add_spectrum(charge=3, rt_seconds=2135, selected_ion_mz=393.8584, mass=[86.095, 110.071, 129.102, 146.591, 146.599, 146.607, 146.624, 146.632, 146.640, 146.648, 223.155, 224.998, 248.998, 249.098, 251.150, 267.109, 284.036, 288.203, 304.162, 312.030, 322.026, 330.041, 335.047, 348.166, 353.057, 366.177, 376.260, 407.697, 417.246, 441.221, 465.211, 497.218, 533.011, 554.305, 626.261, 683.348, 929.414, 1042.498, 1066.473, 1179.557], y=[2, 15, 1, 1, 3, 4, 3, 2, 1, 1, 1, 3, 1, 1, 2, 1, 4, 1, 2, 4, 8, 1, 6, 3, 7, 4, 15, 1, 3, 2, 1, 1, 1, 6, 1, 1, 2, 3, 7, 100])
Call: HLDMEHERL
Assignment confidence: 0.99
Other candidates: none
Modifications: none; Matched intensity: 66%; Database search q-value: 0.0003; Source protein: Myb/SANT-like DNA-binding domain-containing protein 4 (MSANTD4, Q8NCY6); Taxon: Homo sapiens; Precursor neutral mass: 1178.553 Da
Peak labels:
m/z 288.203: y2
m/z 417.246: y3
m/z 554.305: y4
m/z 683.348: y5
m/z 407.697: y6²⁺
m/z 929.414: y7
m/z 465.211: y7²⁺
m/z 1042.498: y8
m/z 251.150: b2
m/z 366.177: b3
m/z 497.218: b4
m/z 626.261: b5
m/z 348.166: b3-H2O
m/z 223.155: a2
m/z 1179.557: p
m/z 86.095: imm L/I
m/z 110.071: imm H

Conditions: The sample originates from Homo sapiens. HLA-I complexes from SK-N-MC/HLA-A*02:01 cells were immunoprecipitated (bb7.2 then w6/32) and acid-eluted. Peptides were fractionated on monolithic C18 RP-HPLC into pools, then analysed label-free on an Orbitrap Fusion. Peptides analyzed as is, no protease digest. Run on Orbitrap Fusion.